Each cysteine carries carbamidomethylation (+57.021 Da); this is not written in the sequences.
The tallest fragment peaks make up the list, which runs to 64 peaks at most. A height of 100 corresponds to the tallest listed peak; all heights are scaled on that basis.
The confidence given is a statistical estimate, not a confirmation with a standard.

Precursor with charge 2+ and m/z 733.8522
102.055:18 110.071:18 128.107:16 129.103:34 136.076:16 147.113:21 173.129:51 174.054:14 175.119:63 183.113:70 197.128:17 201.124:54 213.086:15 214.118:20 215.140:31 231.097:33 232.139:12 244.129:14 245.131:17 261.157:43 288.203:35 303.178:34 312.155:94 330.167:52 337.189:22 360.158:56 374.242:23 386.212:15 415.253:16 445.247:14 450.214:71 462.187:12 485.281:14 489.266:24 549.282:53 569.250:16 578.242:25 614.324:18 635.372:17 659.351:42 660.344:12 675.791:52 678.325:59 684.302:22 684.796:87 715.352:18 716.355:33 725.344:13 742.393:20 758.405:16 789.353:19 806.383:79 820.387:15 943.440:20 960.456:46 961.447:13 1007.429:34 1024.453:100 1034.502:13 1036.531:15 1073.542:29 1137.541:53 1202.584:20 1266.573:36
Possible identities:
#1 VTEIW[+31.9898]QEVM[+15.9949]QR (prob. 90%)
Mods: dioxidation on W5 and oxidation on M9
Theoretical neutral mass: 1465.6871 Da
Precursor error: +1.9 ppm
Matched intensity: 56%
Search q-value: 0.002
Protein's organism: Homo sapiens
Precursor neutral mass: 1465.690 Da
Fragment ions:
102.055,immonium E
173.129,a(2)
175.119,y(1)
183.113,b(2)-H2O
201.124,b(2)
213.086,int TE-H2O
231.097,int TE
303.178,y(2)
312.155,b(3)-H2O
330.167,b(3)
386.212,y(3)-CH4SO
450.214,y(3)
485.281,y(4)-CH4SO
549.282,y(4)
614.324,y(5)-CH4SO
678.325,y(5)
725.344,parent-NH3++
789.353,y(6)-NH3
806.383,y(6)
960.456,y(7)-CH4SO
1007.429,y(7)-NH3
1024.453,y(7)
1073.542,y(8)-CH4SO
1137.541,y(8)
1202.584,y(9)-CH4SO
1266.573,y(9)

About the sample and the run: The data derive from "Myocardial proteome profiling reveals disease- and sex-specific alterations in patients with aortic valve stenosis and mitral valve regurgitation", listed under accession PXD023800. Derived from Homo sapiens. Sample conditions: run type: pooled QC; method: Q Exactive HF-X, label-free data-dependent acquisition, unfractionated. Digestion was done with trypsin. Spectra were acquired by HCD fragmentation.